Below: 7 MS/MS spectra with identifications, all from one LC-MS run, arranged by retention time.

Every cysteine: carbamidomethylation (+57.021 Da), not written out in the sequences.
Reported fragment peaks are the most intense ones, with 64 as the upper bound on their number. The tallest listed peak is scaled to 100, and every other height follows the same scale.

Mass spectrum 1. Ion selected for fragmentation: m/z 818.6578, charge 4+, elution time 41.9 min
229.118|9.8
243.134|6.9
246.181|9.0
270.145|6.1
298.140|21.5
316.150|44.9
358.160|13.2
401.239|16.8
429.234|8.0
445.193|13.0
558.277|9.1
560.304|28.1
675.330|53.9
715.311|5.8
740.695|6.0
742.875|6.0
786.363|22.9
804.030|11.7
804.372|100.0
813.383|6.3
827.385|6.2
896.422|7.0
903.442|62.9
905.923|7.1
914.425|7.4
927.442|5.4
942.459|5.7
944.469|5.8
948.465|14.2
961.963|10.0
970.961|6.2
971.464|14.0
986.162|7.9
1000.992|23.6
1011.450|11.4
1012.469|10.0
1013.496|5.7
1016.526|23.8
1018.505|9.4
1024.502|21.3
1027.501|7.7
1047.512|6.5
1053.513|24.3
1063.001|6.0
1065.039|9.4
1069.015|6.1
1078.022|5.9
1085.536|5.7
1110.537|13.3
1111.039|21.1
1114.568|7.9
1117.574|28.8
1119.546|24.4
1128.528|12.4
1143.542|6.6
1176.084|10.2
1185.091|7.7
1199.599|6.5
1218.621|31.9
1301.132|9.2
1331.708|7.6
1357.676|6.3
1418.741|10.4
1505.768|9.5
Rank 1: LSDIELDEEVKPSSSHSSLTTLVEN[+0.9840]GQEVK 99%
Error: +0.9 ppm | Share of listed intensity explained: 79%
Interpreted peaks: 246.181 y2 +VK, 560.304 y5 +GQE, 675.330 y6 +N[+0.9840], 804.372 y7 +E, 903.442 y8 +V, 1016.526 y9 +L, 1117.574 y10 +T, 1218.621 y11 +T, 1331.708 y12 +L, 1418.741 y13 +S, 1505.768 y14 +S, 1000.992 y19^2, 1065.039 y20^2 +K, 1114.568 y21^2 +V, 1301.132 y24^2 +DEE, 1357.676 y25^2 +L, 948.465 y26^3 +E, 986.162 y27^3 +I, 1024.502 y28^3 +D, 1053.513 y29^3 +S, 316.150 b3 +LSD, 429.234 b4 +I, 558.277 b5 +E, 1143.542 b10, 927.442 b17^2, 970.961 b18^2 +S, 1027.501 b19^2 +L, 1078.022 b20^2 +T, 1185.091 b22^2 +TL, 786.363 y7-H2O, 298.140 b3-H2O, 1069.015 b20-H2O^2, 1119.546 b21-H2O^2, 1176.084 b22-H2O^2, 401.239 a4, 229.118 int(DI), 243.134 int(IE), 358.160 int(DIE), 445.193 int(SDIE), 971.464 b18^2 M+1

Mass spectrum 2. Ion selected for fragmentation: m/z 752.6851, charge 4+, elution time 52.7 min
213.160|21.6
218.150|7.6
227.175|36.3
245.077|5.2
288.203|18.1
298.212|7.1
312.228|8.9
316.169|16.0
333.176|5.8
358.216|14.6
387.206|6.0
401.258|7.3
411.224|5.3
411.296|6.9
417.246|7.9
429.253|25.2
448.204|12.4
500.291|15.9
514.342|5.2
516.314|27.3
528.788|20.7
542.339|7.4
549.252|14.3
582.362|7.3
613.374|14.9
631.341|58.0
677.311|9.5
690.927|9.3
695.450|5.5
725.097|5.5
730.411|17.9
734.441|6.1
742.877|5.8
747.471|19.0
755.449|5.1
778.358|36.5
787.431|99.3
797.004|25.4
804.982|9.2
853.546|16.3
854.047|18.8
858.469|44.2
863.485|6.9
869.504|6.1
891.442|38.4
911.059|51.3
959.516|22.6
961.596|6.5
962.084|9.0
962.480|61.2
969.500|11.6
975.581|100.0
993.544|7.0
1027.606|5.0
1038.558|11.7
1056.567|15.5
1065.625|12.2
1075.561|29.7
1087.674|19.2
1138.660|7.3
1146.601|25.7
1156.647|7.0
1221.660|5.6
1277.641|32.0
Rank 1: VLVAQALVHRPPVIVLDEPTAGVDVELR at M+2 99%
Share of listed intensity explained: 56%
Interpreted peaks: 288.203 y2 +LR, 417.246 y3 +E, 516.314 y4 +V, 631.341 y5 +D, 730.411 y6 +V, 787.431 y7 +G, 858.469 y8 +A, 959.516 y9 +T, 1056.567 y10 +P, 528.788 y10^2, 213.160 b2 +VL, 312.228 b3 +V, 582.362 b6 +AQA, 695.450 b7 +L, 1087.674 b10 +VHR, 690.927 b13^2 +PPV, 747.471 b14^2 +I, 797.004 b15^2 +V, 853.546 b16^2 +L, 911.059 b17^2 +D, 975.581 b18^2 +E, 1138.660 b22^2, 1038.558 y10-H2O, 1065.625 b20-H2O^2, 245.077 int(DE), 854.047 b16^2 M+1

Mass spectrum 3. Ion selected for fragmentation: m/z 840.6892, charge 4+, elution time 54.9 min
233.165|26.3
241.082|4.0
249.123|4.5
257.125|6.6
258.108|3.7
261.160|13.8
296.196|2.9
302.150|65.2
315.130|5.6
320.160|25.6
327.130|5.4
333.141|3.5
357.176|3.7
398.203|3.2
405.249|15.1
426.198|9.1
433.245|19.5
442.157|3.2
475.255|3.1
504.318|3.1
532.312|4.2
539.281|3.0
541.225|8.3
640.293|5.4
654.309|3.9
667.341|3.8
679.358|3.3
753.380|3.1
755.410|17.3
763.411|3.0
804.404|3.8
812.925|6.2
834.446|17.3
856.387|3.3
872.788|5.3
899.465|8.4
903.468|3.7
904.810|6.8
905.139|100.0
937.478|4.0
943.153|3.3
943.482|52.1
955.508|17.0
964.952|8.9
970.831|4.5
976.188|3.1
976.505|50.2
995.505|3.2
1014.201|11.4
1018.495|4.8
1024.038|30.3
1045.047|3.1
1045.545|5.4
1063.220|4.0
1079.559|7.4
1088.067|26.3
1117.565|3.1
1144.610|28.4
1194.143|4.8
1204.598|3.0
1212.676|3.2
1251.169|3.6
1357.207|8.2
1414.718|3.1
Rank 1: ATFIVDPDNVIQHVSVN[+0.9840]NLNVGRNPEEVLR 85%
Error: +0.2 ppm | Share of listed intensity explained: 82%
Interpreted peaks: 755.410 y13^2, 812.925 y14^2 +N[+0.9840], 955.508 y17^2 +VSV, 1024.038 y18^2 +H, 1088.067 y19^2 +Q, 1144.610 y20^2 +I, 763.411 y20^3, 1194.143 y21^2 +V, 1251.169 y22^2 +N, 834.446 y22^3, 872.788 y23^3 +D, 1357.207 y24^2 +P, 905.139 y24^3, 1414.718 y25^2 +D, 943.482 y25^3, 976.505 y26^3 +V, 1014.201 y27^3 +I, 1063.220 y28^3 +F, 320.160 b3 +ATF, 433.245 b4 +I, 532.312 b5 +V, 804.404 y14-NH3^2, 1079.559 y19-NH3^2, 302.150 b3-H2O, 405.249 a4, 504.318 a5, 233.165 int(FI-CO), 249.123 int(TF), 261.160 int(FI), 327.130 int(PDN), 426.198 int(PDNV), 442.157 int(DPDN), 475.255 int(FIVD), 539.281 int(PDNVI), 667.341 int(PDNVIQ)

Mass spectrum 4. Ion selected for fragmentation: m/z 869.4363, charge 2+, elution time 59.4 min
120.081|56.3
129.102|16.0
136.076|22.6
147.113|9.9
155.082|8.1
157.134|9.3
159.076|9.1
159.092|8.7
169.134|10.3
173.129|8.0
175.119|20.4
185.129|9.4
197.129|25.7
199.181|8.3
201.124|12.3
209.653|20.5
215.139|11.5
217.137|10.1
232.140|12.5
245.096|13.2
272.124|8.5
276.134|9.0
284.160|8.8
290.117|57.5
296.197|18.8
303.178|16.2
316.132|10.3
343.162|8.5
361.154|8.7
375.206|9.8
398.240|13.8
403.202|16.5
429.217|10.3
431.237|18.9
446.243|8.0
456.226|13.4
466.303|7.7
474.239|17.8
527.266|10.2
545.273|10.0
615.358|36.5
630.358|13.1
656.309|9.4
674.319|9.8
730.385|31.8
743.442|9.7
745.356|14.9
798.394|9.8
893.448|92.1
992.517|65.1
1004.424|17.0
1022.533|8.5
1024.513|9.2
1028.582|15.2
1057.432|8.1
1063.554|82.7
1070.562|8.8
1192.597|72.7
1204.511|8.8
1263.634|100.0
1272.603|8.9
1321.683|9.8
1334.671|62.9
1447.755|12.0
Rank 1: TGMLAAEAVYDALQAGR at M+1 99%
Share of listed intensity explained: 67%
Interpreted peaks: 175.119 y1 +R, 232.140 y2 +G, 303.178 y3 +A, 431.237 y4 +Q, 615.358 y6 +AL, 730.385 y7 +D, 893.448 y8 +Y, 992.517 y9 +V, 1063.554 y10 +A, 1192.597 y11 +E, 1263.634 y12 +A, 1334.671 y13 +A, 1447.755 y14 +L, 159.076 b2 +TG, 290.117 b3 +M, 403.202 b4 +L, 474.239 b5 +A, 545.273 b6 +A, 674.319 b7 +E, 745.356 b8 +A, 456.226 b5-H2O, 527.266 b6-H2O, 656.309 b7-H2O, 375.206 a4, 446.243 a5, 157.134 int(LA-CO), 185.129 int(LA), 272.124 int(AAE), 343.162 int(AAEA), 136.076 imm Y

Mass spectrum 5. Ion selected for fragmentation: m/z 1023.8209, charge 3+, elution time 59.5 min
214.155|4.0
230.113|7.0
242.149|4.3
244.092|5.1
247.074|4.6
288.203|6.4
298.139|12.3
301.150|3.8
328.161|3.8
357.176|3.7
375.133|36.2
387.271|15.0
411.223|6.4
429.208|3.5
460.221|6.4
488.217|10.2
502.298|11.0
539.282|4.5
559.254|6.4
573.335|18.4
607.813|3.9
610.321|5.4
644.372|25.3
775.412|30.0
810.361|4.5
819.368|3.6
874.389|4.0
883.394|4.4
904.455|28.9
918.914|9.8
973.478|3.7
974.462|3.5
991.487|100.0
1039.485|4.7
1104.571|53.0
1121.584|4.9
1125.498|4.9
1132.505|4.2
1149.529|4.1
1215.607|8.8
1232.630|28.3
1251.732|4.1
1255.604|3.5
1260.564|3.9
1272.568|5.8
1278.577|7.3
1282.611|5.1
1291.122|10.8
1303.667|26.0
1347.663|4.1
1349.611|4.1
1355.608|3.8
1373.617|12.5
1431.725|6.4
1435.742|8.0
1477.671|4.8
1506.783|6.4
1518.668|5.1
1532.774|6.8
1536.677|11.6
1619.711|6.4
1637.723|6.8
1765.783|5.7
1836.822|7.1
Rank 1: MDQIAEQTAHFTYTQAQLSEMAADVLR at M+1 99%
Share of listed intensity explained: 88%
Interpreted peaks: 288.203 y2 +LR, 387.271 y3 +V, 502.298 y4 +D, 573.335 y5 +A, 644.372 y6 +A, 775.412 y7 +M, 904.455 y8 +E, 991.487 y9 +S, 1104.571 y10 +L, 1232.630 y11 +Q, 1303.667 y12 +A, 1431.725 y13 +Q, 1532.774 y14 +T, 1255.604 y22^2, 1291.122 y23^2 +A, 1347.663 y24^2 +I, 247.074 b2 +MD, 375.133 b3 +Q, 488.217 b4 +I, 559.254 b5 +A, 1125.498 b10, 1272.568 b11 +F, 1373.617 b12 +T, 1536.677 b13 +Y, 1637.723 b14 +T, 819.368 b14^2, 1765.783 b15 +Q, 883.394 b15^2, 1836.822 b16 +A, 918.914 b16^2, 1039.485 b18^2 +QL, 973.478 y9-H2O, 974.462 y9-NH3, 1215.607 y11-NH3, 607.813 y11-H2O^2, 1282.611 y23-NH3^2, 1355.608 b12-H2O, 1518.668 b13-H2O, 1619.711 b14-H2O, 810.361 b14-H2O^2, 874.389 b15-H2O^2, 460.221 a4, 214.155 int(QI-CO), 230.113 int(QT), 242.149 int(QI), 244.092 int(DQ), 301.150 int(QTA), 328.161 int(QAQ), 357.176 int(DQI), 429.208 int(TQAQ)

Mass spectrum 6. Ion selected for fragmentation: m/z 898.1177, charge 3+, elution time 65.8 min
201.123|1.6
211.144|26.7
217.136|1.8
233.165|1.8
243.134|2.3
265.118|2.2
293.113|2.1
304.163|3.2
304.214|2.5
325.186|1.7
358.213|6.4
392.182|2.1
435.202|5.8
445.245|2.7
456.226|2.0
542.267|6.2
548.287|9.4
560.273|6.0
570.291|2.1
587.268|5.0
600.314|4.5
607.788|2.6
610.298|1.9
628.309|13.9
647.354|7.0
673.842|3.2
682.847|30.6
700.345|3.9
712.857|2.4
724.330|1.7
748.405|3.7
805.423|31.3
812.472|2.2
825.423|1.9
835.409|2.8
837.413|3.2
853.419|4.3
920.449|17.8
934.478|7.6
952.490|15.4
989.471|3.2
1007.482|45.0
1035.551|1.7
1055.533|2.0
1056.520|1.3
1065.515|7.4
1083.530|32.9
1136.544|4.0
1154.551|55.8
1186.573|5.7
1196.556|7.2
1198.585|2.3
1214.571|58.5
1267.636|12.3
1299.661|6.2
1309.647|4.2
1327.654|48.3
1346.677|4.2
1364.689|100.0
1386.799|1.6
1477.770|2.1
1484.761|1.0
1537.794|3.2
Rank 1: EYVVHPGAVMMIPLFSDGTVLMER at M+1 99%
Share of listed intensity explained: 96%
Interpreted peaks: 304.163 y2 +ER, 435.202 y3 +M, 548.287 y4 +L, 647.354 y5 +V, 748.405 y6 +T, 805.423 y7 +G, 920.449 y8 +D, 1007.482 y9 +S, 1154.551 y10 +F, 1267.636 y11 +L, 1364.689 y12 +P, 682.847 y12^2, 1477.770 y13 +I, 293.113 b2 +EY, 392.182 b3 +V, 628.309 b5 +VH, 853.419 b8 +PGA, 952.490 b9 +V, 1083.530 b10 +M, 542.267 b10^2, 1214.571 b11 +M, 607.788 b11^2, 1327.654 b12 +I, 712.857 b13^2 +P, 1537.794 b14 +L, 989.471 y9-H2O, 1136.544 y10-H2O, 1346.677 y12-H2O, 673.842 y12-H2O^2, 610.298 b5-H2O, 835.409 b8-H2O, 934.478 b9-H2O, 1065.515 b10-H2O, 1196.556 b11-H2O, 1309.647 b12-H2O, 265.118 a2, 600.314 a5, 825.423 a8, 1055.533 a10, 1186.573 a11, 1299.661 a12, 201.123 int(TV), 211.144 int(IP), 325.186 int(PGAV), 358.213 int(PLF), 445.245 int(PLFS), 456.226 int(PGAVM), 560.273 int(PLFSD), 587.268 int(PGAVMM)

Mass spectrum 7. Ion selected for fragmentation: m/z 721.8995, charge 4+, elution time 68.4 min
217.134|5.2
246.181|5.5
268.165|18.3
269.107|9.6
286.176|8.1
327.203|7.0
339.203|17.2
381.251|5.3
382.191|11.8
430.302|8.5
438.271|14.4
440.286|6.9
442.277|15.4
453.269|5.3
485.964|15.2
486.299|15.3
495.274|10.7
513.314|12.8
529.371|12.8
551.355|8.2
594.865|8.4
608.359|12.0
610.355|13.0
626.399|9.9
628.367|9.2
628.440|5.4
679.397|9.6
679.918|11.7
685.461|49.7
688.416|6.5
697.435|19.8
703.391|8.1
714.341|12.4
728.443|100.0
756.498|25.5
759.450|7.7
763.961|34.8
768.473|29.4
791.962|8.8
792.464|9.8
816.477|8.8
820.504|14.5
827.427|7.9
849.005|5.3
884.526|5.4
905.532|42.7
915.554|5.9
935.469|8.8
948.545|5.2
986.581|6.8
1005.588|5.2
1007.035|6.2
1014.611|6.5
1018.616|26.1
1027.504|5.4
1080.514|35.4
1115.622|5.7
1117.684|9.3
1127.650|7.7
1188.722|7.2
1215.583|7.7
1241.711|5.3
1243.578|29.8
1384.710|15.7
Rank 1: MHILLANDDGYLAPGLAVLHAALAPLGR at M+2 99%
Share of listed intensity explained: 64%
Interpreted peaks: 442.277 y4, 513.314 y5 +A, 626.399 y6 +L, 697.435 y7 +A, 768.473 y8 +A, 905.532 y9 +H, 453.269 y9^2, 1018.616 y10 +L, 1117.684 y11 +V, 1188.722 y12 +A, 594.865 y12^2, 679.918 y14^2 +GL, 728.443 y15^2 +P, 485.964 y15^3, 763.961 y16^2 +A, 820.504 y17^2 +L, 269.107 b2 +MH, 382.191 b3 +I, 495.274 b4 +L, 608.359 b5 +L, 679.397 b6 +A, 1080.514 b10, 1243.578 b11 +Y, 1215.583 a11, 268.165 int(PGL), 327.203 int(AALA), 339.203 int(LAPG), 438.271 int(PGLAV), 551.355 int(PGLAVL), 486.299 y15^3 M+1

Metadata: The sample was taken from Cupriavidus necator H16. Sample conditions: strain: H16 (DSM 428); genome: GCA_000009285.2; material: whole cells; setting: chemostat steady state; medium: minimal medium, ammonium limitation (fructose carbon source); dilution rate: 0.20 per hour. Proteins were subjected to digestion with trypsin. Fragment spectra were generated by HCD and measured on Q Exactive HF.